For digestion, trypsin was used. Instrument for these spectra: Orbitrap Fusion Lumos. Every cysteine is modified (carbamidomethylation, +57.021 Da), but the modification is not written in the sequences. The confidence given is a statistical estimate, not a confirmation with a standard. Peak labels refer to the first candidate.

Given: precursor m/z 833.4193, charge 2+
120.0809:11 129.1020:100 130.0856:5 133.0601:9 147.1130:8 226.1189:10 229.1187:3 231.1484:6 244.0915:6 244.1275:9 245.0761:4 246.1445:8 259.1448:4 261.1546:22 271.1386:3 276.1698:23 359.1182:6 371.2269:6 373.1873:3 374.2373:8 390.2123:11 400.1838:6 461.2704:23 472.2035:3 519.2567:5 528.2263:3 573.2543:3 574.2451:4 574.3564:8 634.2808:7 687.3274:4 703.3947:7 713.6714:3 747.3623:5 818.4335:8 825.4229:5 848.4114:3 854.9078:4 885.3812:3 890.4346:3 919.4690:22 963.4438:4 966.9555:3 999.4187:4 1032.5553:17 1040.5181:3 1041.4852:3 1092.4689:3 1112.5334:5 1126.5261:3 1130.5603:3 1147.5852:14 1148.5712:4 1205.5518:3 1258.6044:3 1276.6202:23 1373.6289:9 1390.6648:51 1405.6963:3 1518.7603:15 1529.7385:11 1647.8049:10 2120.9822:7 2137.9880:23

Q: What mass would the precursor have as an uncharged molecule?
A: First m/z − 1.00728, then × 2: 1664.824 Da.

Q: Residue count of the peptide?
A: The peptide has 14 residues.

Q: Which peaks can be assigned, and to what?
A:
- 147.1130: y1
- 261.1546: y2
- 374.2373: y3
- 461.2704: y4
- 574.3564: y5
- 703.3947: y6
- 818.4335: y7
- 919.4690: y8
- 1032.5553: y9
- 1147.5852: y10
- 1276.6202: y11
- 1390.6648: y12
- 1518.7603: y13
- 276.1698: b2
- 390.2123: b3
- 519.2567: b4
- 634.2808: b5
- 747.3623: b6
- 848.4114: b7
- 963.4438: b8
- 1092.4689: b9
- 1205.5518: b10
- 1405.6963: b12
- 129.1020: y1-H2O
- 130.0856: y1-NH3
- 244.1275: y2-NH3
- 1130.5603: y10-NH3
- 1258.6044: y11-H2O
- 1373.6289: y12-NH3
- 687.3274: y12-NH3++
- 259.1448: b2-NH3
- 373.1873: b3-NH3
- 229.1187: internal DL
- 244.0915: internal NE
- 245.0761: internal ED
- 359.1182: internal NED
- 472.2035: internal NEDL
- 120.0809: imm F

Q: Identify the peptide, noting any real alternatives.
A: FKNEDLTDELSLNK
Estimated probability: 99%

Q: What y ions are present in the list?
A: y1, y2, y3, y4, y5, y6, y7, y8, y9, y10, y11, y12 and y13.

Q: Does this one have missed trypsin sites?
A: Yes: after K2 (1 in all).

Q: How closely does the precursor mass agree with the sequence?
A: Calculation gives m/z 833.4201, hence an error of -1.0 ppm.